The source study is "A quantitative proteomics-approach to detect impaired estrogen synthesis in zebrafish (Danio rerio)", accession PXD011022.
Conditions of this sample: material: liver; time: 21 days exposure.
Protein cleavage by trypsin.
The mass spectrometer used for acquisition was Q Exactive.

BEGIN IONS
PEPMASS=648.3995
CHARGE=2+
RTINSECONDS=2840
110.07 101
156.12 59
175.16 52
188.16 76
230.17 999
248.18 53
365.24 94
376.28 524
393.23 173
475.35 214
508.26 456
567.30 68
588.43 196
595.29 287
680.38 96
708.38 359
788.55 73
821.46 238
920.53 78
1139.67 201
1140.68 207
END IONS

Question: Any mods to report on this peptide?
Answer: Yes. To report: a TMT 6/10/11-plex tag on the N-terminus and a TMT 6/10/11-plex tag on K7.

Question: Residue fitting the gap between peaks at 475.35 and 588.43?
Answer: The gap is 113.08, which matches leucine or isoleucine (L/I), residue mass 113.08.

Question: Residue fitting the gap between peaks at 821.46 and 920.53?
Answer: Gap of 99.07 observed, consistent with residue mass 99.07 for valine (V).

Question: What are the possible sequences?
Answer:
- (tmt)-YDSLLVK(tmt) - secure

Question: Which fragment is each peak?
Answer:
m/z 376.28: y1
m/z 475.35: y2
m/z 588.43: y3
m/z 788.55: y5
m/z 393.23: b1
m/z 508.26: b2
m/z 595.29: b3
m/z 708.38: b4
m/z 821.46: b5
m/z 920.53: b6
m/z 365.24: a1
m/z 567.30: a3
m/z 680.38: a4
m/z 230.17: whole tag

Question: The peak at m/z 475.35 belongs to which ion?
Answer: m/z 475.35 corresponds to y2, i.e. the last 2 residues (VK), charge 1+.

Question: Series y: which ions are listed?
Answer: y1, y2, y3 and y5.